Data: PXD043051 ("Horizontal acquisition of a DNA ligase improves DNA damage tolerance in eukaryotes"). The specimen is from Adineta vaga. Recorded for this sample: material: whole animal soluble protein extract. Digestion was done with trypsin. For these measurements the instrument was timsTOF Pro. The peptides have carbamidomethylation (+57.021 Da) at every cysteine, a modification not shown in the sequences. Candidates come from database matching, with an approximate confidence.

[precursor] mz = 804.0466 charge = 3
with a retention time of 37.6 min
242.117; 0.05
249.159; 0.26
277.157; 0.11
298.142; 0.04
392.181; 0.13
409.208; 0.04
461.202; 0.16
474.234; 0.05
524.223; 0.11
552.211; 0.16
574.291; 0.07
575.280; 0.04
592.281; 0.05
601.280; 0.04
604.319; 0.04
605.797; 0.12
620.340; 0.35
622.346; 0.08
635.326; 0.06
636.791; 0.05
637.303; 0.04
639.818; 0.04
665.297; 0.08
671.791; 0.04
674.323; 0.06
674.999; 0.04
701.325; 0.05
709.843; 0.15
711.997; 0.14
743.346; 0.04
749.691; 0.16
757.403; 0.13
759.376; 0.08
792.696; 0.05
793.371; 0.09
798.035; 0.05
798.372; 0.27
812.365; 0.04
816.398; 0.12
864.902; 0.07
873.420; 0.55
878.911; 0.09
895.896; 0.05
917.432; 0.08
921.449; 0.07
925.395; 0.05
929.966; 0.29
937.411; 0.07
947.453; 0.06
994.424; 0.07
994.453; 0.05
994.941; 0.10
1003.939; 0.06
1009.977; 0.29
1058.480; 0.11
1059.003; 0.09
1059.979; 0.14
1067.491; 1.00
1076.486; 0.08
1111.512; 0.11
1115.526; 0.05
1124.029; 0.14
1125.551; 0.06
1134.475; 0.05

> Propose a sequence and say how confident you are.
YLDCINNVAHVGHCHPYVNK (confidence 0.99)

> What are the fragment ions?
- a2, 249.159
- b2, 277.157
- b3, 392.181
- int PYVN, 474.234
- b4, 552.211
- y10^2, 605.797
- y5, 620.340
- a5, 637.303
- b5, 665.297
- y11^2, 674.323
- y12-NH3^2, 701.325
- y12^2, 709.843
- y18^3, 711.997
- y19^3, 749.691
- y6, 757.403
- y13^2, 759.376
- precursor-H2O^3, 798.035
- precursor-NH3^3, 798.372
- y14^2, 816.398
- y15-NH3^2, 864.902
- y15^2, 873.420
- b15^2, 895.896
- y7, 917.432
- y16-NH3^2, 921.449
- y16^2, 929.966
- y17^2, 1009.977
- y18-H2O^2, 1058.480
- y18^2, 1067.491
- y9, 1111.512
- y19-NH3^2, 1115.526
- y19^2, 1124.029